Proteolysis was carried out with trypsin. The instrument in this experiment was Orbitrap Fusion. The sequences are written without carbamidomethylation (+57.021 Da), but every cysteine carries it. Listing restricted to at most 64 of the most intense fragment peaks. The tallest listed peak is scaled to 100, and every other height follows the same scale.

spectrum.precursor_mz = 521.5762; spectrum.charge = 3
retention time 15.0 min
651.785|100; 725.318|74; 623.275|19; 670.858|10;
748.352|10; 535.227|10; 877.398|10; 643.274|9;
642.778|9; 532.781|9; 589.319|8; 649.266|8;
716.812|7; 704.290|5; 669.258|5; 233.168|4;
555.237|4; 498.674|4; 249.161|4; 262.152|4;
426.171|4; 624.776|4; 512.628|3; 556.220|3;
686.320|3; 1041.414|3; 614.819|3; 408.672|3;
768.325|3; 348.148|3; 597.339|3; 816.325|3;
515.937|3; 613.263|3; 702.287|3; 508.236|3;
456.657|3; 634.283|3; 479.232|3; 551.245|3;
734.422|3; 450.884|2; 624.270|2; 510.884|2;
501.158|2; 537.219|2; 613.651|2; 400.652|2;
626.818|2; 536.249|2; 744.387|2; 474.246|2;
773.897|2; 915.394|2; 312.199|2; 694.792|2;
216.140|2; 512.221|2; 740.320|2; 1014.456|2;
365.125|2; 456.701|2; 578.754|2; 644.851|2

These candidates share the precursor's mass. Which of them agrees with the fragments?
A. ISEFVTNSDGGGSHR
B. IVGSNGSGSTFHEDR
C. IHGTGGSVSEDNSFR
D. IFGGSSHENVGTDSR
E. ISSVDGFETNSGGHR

Candidate D, IFGGSSHENVGTDSR. Series b and y, matched ions: 1 for A, 1 for B, 1 for C, 9 for D and 1 for E.

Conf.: confident
Peak assignments: 233.168 a2, 262.152 y2, 456.701 b9-NH3^2, 551.245 y10^2, 623.275 y12^2, 642.778 b13-NH3^2, 643.274 y13-NH3^2, 651.785 y13^2, 686.320 b7, 716.812 y14-NH3^2, 725.318 y14^2, 748.352 y7, 877.398 y8, 1014.456 y9